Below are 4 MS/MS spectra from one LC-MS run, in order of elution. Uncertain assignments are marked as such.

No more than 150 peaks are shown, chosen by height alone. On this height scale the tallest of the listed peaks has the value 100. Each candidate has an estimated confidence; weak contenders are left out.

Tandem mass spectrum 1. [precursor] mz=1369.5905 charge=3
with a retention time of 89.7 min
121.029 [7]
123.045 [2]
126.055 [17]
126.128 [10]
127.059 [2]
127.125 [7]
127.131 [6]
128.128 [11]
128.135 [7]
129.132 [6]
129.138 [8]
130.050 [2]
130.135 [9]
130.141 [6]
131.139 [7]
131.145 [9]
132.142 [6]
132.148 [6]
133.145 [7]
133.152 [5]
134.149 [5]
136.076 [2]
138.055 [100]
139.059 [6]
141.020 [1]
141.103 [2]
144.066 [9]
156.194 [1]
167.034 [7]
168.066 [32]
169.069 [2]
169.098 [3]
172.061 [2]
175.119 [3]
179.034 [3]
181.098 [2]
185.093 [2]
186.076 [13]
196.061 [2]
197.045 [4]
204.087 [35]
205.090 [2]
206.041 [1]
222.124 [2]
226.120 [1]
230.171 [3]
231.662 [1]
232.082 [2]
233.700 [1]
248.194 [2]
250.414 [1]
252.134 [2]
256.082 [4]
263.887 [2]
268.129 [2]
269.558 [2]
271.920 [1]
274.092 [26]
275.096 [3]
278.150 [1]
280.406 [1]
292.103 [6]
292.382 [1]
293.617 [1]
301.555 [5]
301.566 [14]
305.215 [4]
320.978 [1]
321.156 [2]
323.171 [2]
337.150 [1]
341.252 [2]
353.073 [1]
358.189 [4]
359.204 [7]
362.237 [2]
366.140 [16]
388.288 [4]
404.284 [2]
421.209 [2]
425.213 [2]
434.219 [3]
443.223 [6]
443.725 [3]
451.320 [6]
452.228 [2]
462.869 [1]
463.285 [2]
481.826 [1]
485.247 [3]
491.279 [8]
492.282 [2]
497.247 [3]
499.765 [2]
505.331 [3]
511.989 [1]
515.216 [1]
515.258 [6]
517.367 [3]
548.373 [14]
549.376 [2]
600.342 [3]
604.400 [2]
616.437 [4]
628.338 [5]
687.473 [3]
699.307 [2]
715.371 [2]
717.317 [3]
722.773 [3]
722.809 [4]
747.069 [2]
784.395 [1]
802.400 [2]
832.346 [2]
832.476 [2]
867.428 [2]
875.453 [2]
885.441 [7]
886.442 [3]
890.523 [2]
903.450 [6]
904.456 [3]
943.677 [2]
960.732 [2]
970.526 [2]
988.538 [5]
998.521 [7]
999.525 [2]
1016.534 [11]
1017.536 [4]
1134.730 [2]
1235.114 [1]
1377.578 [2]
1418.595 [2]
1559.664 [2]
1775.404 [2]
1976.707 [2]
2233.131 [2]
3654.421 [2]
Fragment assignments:
126.128 → reporter
127.125 → reporter
127.131 → reporter
128.128 → reporter
128.135 → reporter
129.132 → reporter
129.138 → reporter
130.135 → reporter
130.141 → reporter
131.139 → reporter
131.145 → reporter
132.142 → reporter
132.148 → reporter
133.145 → reporter
133.152 → reporter
134.149 → reporter
136.076 → imm. Y
175.119 → y1+
305.215 → intact tag
358.189 → b4++
359.204 → y3+
362.237 → b1+
443.223 → b6-H2O++
443.725 → b6-H2O++ 13C
452.228 → b6++
463.285 → a2+
491.279 → b2+
492.282 → b2+ 13C
499.765 → b7-H2O++
515.258 → y5-H3PO4+
600.342 → a3+
628.338 → b3+
715.371 → b4+
717.317 → y7-H3PO4+
784.395 → b5-H2O+
802.400 → b5+
832.346 → y8-H3PO4+
875.453 → a6+
885.441 → b6-H2O+
886.442 → b6-H2O+ 13C
903.450 → b6+
904.456 → b6+ 13C
988.538 → a7+
998.521 → b7-H2O+
999.525 → b7-H2O+ 13C
1016.534 → b7+
1017.536 → b7+ 13C
1377.578 → y13-H3PO4+
Candidates: {"(+304.21)-GEHSSTLPAST(+79.97)PSYTSGTSPTSLSSLEEDSDSS(+79.97)PSR selected as M+1": 0.55, "(+304.21)-GEHSSTLPAS(+79.97)TPSYTSGTSPTSLSSLEEDSDSS(+79.97)PSR selected as M+1": 0.20, "(+304.21)-GEHSSTLPAST(+79.97)PSYTSGTSPTSLSSLEEDSDS(+79.97)SPSR selected as M+1": 0.10}
The peaks do not settle the modification site.
Source protein: Protein bassoon (Bsn, O88737)
Observed mass: 4105.750 Da (M+1 peak)

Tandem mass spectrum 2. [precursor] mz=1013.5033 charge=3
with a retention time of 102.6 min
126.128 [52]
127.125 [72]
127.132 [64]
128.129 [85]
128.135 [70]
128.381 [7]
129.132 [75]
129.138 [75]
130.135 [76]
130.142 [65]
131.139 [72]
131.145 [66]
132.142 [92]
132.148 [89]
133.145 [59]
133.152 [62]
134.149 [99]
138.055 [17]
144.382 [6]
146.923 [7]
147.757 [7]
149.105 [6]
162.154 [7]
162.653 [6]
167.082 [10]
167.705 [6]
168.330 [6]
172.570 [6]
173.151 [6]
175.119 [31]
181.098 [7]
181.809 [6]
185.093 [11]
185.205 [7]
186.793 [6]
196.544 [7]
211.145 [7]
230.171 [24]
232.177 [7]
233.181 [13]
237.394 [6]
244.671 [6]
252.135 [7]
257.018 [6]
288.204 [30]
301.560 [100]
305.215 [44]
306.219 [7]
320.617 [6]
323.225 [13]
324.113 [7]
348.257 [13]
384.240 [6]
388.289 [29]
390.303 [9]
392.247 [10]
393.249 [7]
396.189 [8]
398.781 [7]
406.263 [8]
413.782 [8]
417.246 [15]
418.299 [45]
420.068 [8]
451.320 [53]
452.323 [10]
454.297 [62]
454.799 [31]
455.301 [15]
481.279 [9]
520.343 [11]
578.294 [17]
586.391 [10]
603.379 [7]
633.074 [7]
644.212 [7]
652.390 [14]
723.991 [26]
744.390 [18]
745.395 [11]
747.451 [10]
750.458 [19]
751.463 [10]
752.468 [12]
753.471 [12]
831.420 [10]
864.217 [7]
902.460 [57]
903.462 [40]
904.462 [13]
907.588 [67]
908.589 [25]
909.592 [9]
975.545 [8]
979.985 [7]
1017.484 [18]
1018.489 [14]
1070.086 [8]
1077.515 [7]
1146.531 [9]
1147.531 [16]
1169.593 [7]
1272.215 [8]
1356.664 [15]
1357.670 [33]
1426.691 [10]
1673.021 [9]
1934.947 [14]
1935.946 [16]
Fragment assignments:
126.128 → reporter
127.125 → reporter
127.132 → reporter
128.129 → reporter
128.135 → reporter
129.132 → reporter
129.138 → reporter
130.135 → reporter
130.142 → reporter
131.139 → reporter
131.145 → reporter
132.142 → reporter
132.148 → reporter
133.145 → reporter
133.152 → reporter
134.149 → reporter
175.119 → y1+
288.204 → y2+
305.215 → intact tag
306.219 → intact tag 13C
392.247 → b1+
396.189 → internal PPSN
417.246 → y3+
454.297 → b3-H3PO4++
454.799 → b3-H3PO4++ 13C
455.301 → b3-H3PO4++ 13C2
744.390 → y6+
745.395 → y6+ 13C
831.420 → y7+
902.460 → y8+
903.462 → y8+ 13C
904.462 → y8+ 13C2
907.588 → b3-H3PO4+
908.589 → b3-H3PO4+ 13C
909.592 → b3-H3PO4+ 13C2
1017.484 → y9+
1018.489 → y9+ 13C
1146.531 → y10+
1147.531 → y10+ 13C
1356.664 → y12+
1357.670 → y12+ 13C
Candidates: {"(+304.21)-SK(+304.21)T(+79.97)PPSNLS(+79.97)PIEDASPTEELR selected as M+2": 0.80, "(+304.21)-SK(+304.21)T(+79.97)PPS(+79.97)NLSPIEDASPTEELR selected as M+2": 0.15}
The peaks do not settle the modification site.
Source protein: Protein bassoon (Bsn, O88737)
Observed mass: 3037.488 Da (M+2 peak)

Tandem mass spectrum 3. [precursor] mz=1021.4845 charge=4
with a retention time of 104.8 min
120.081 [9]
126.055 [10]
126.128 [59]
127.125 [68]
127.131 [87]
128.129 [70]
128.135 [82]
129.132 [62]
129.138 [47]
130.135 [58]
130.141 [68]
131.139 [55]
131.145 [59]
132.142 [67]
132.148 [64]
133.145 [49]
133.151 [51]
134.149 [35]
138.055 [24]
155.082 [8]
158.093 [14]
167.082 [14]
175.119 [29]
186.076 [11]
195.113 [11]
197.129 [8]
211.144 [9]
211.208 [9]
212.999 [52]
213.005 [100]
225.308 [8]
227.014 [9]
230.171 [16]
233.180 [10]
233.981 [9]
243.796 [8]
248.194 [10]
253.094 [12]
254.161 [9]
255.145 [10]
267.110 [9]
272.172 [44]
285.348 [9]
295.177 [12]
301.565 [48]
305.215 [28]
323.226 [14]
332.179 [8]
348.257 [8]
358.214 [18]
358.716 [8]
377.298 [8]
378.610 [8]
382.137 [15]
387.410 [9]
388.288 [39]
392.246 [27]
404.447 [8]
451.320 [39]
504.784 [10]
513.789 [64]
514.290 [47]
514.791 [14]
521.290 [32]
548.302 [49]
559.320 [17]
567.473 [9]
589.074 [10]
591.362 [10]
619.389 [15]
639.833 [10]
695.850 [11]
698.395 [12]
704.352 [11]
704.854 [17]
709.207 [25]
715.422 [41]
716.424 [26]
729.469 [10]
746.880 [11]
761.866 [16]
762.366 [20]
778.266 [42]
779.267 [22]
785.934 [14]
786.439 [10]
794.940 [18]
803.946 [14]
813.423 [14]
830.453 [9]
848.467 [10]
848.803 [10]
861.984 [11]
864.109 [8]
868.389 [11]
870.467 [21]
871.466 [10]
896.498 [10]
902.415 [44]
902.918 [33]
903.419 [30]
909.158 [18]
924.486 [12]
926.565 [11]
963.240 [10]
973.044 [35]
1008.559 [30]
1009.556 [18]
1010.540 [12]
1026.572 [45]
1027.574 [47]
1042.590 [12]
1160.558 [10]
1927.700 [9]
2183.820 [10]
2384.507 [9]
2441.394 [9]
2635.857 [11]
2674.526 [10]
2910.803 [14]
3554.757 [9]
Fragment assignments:
126.128 → reporter
127.125 → reporter
127.131 → reporter
128.129 → reporter
128.135 → reporter
129.132 → reporter
129.138 → reporter
130.135 → reporter
130.141 → reporter
131.139 → reporter
131.145 → reporter
132.142 → reporter
132.148 → reporter
133.145 → reporter
133.151 → reporter
134.149 → reporter
158.093 → y1-NH3+
175.119 → y1+
254.161 → y2-H2O+
255.145 → y2-NH3+
272.172 → y2+
305.215 → intact tag
358.214 → y6++
358.716 → y6++ 13C
382.137 → internal DEH
392.246 → b1+
504.784 → y9-H2O++
513.789 → y9++
514.290 → y9++ 13C
514.791 → y9++ 13C2
548.302 → b3-H3PO4+
639.833 → y11++
698.395 → y6-NH3+
704.352 → y12++
704.854 → y12++ 13C
715.422 → y6+
716.424 → y6+ 13C
761.866 → y13++
762.366 → y13++ 13C
794.940 → b9-H3PO4++
813.423 → y7-NH3+
830.453 → y7+
902.415 → y16-H3PO4++
902.918 → y16-H3PO4++ 13C
903.419 → y16-H3PO4++ 13C2
1008.559 → y9-H2O+
1009.556 → y9-H2O+ 13C
1026.572 → y9+
1027.574 → y9+ 13C
Candidates: {"(+304.21)-SSS(+79.97)PTSHWK(+304.21)PLAPDPS(+79.97)DDEHDPVDSISRPR selected as M+2": 0.60, "(+304.21)-SS(+79.97)SPTSHWK(+304.21)PLAPDPS(+79.97)DDEHDPVDSISRPR selected as M+2": 0.20}
The peaks do not settle the modification site.
Observed mass: 4081.909 Da (M+2 peak)

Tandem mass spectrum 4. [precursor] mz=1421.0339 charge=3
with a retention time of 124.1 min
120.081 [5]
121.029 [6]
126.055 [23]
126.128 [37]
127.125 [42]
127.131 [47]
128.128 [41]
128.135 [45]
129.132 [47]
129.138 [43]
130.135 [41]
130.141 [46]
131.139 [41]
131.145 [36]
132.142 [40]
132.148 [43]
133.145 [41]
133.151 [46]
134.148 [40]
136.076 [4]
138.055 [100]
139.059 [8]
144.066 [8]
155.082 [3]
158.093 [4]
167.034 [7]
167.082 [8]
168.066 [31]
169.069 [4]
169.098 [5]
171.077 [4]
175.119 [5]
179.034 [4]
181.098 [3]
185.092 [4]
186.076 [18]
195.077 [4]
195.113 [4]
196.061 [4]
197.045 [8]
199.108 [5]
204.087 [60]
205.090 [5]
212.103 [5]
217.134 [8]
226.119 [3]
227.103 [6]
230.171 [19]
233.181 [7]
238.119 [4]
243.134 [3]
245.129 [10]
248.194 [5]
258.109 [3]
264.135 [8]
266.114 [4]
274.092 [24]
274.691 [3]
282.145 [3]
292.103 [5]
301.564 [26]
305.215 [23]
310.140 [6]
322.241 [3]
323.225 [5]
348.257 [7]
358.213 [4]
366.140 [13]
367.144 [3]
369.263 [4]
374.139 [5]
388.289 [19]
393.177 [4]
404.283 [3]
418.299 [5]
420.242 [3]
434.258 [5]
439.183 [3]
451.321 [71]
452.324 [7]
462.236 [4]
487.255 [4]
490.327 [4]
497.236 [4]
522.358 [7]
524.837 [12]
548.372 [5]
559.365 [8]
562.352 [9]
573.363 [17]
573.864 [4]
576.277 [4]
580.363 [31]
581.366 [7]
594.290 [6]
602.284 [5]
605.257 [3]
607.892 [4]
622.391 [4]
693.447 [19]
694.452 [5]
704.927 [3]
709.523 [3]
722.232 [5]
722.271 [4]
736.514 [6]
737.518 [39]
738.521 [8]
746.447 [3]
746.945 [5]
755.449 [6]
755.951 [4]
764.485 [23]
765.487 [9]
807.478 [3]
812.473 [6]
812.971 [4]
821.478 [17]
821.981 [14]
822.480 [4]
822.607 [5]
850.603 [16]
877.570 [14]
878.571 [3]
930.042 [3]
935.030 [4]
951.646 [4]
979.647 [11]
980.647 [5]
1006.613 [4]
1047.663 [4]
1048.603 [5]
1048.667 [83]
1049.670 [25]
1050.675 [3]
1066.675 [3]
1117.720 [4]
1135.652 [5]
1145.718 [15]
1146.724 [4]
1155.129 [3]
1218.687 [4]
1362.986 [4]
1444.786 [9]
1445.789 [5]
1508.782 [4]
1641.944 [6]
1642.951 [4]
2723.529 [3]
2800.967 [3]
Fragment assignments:
120.081 → imm. F
126.128 → reporter
127.125 → reporter
127.131 → reporter
128.128 → reporter
128.135 → reporter
129.132 → reporter
129.138 → reporter
130.135 → reporter
130.141 → reporter
131.139 → reporter
131.145 → reporter
132.142 → reporter
132.148 → reporter
133.145 → reporter
133.151 → reporter
134.148 → reporter
264.135 → internal PPS-H2O
282.145 → internal PPS
305.215 → intact tag
358.213 → internal PFL
369.263 → b1++
374.139 → internal PEM(+15.99)
451.321 → y1+
452.324 → y1+ 13C
487.255 → internal PFLE
490.327 → b3++
497.236 → internal PPSTN
524.837 → b4-H3PO4++
562.352 → y2-H2O+
573.363 → b5-H3PO4++
573.864 → b5-H3PO4++ 13C
580.363 → y2+
581.366 → y2+ 13C
594.290 → internal PPPSTN
602.284 → internal PFLED
693.447 → y3+
694.452 → y3+ 13C
709.523 → a1+
737.518 → b1+
738.521 → b1+ 13C
764.485 → y4+
765.487 → y4+ 13C
821.478 → b10-H3PO4++
821.981 → b10-H3PO4++ 13C
822.480 → b10-H3PO4++ 13C2
822.607 → a2+
850.603 → b2+
877.570 → y5+
878.571 → y5+ 13C
951.646 → a3+
979.647 → b3+
980.647 → b3+ 13C
1006.613 → y6+
1048.667 → b4-H3PO4+
1049.670 → b4-H3PO4+ 13C
1050.675 → b4-H3PO4+ 13C2
1135.652 → y7+
1145.718 → b5-H3PO4+
1146.724 → b5-H3PO4+ 13C
1218.687 → y8-CH4SO+
1444.786 → y10-CH4SO+
1445.789 → y10-CH4SO+ 13C
1508.782 → y10+
1641.944 → b10-H3PO4+
1642.951 → b10-H3PO4+ 13C
Candidates: {"(+304.21)-K(+304.21)LES(+79.97)PPPSTNPFLEDETT(+79.97)PEM(+15.99)EELALEK(+304.21) selected as M+1": 0.70, "(+304.21)-K(+304.21)LES(+79.97)PPPSTNPFLEDET(+79.97)TPEM(+15.99)EELALEK(+304.21) selected as M+1": 0.25}
The peaks do not settle the modification site.
Source protein: Vacuolar protein sorting-associated protein 53 homolog (Vps53, Q8CCB4)
Observed mass: 4260.080 Da (M+1 peak)

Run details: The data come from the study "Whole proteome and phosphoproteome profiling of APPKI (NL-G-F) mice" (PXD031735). Species: Mus musculus. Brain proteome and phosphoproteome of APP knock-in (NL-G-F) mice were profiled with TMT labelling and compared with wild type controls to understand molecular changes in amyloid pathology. Digestion of the proteins employed trypsin. Acquisition: HCD on Q Exactive HF.